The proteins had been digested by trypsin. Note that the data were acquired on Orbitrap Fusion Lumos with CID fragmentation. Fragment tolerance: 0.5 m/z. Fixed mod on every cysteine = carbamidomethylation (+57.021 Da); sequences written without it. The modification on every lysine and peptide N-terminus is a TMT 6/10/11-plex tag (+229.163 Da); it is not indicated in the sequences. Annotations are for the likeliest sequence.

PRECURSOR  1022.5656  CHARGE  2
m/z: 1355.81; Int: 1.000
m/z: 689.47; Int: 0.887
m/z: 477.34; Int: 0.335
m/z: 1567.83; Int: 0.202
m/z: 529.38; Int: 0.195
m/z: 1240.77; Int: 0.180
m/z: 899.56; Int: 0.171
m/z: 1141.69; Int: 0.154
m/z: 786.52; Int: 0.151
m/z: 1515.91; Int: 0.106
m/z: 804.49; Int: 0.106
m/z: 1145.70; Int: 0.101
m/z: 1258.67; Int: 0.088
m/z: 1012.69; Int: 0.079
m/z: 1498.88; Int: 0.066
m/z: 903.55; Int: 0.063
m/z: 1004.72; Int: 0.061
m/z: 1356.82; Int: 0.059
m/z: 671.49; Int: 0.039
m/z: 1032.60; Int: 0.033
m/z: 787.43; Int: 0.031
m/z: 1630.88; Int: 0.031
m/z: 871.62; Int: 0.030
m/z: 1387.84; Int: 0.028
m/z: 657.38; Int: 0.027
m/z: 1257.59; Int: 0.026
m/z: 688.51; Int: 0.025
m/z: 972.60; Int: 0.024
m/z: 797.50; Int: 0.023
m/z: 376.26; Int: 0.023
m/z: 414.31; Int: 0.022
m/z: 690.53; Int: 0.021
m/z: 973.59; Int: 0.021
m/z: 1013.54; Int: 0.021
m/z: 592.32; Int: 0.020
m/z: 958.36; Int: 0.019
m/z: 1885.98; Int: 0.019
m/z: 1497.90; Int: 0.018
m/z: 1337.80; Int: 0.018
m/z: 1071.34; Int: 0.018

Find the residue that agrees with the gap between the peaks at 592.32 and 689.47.
The difference is 97.15, which corresponds to proline (P), residue mass 97.05.

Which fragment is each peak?
376.26: y1 +K, 477.34: y2 +T, 592.32: y3 +D, 689.47: y4 +P, 804.49: y5 +D, 903.55: y6 +V, 1032.60: y7 +E, 1145.70: y8 +I, 1258.67: y9 +I, 1387.84: y10 +E, 1515.91: y11 +Q, 1630.88: y12 +D, 414.31: b2 +AL, 529.38: b3 +D, 657.38: b4 +Q, 786.52: b5 +E, 899.56: b6 +I, 1012.69: b7 +I, 1141.69: b8 +E, 1240.77: b9 +V, 1355.81: b10 +D, 1567.83: b12 +PD, 671.49: y4-H2O, 1497.90: y11-H2O, 1498.88: y11-NH3, 1337.80: b10-H2O, 871.62: a6, 690.53: y4 M+1, 1356.82: b10 M+1

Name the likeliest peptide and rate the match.
ALDQEIIEVDPDTK
How sure: high

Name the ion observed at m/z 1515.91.
The signal at m/z 1515.91 is annotated y11: the last 11 residues (QEIIEVDPDTK), charge 1+.